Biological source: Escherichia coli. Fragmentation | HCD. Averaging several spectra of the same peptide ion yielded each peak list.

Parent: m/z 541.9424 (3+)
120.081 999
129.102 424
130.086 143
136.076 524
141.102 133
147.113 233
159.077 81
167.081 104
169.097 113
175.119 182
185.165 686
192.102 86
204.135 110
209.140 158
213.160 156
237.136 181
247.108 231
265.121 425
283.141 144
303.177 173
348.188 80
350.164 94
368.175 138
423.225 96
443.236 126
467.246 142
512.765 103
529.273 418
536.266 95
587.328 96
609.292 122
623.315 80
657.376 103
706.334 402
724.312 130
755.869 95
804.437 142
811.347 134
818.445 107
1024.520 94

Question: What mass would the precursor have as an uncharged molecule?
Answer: From (m/z − 1.00728) × 3 we get 1622.805 Da.

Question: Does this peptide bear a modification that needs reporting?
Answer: Negative.

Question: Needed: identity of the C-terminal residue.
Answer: Arginine, written R.

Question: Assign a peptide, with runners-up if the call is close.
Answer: {"IVGSQDGYFKPEQR": "99%"}

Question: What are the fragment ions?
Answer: 120.081 imm F | 136.076 imm Y | 175.119 y1 | 185.165 a2 | 213.160 b2 | 303.177 y2 | 512.765 y8++ | 529.273 y4 | 536.266 p-NH3+++ | 706.334 y12++ | 755.869 y13++ | 804.437 y6 | 1024.520 y8

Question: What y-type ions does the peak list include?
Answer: y1, y2, y4, y6, y8, y12 and y13.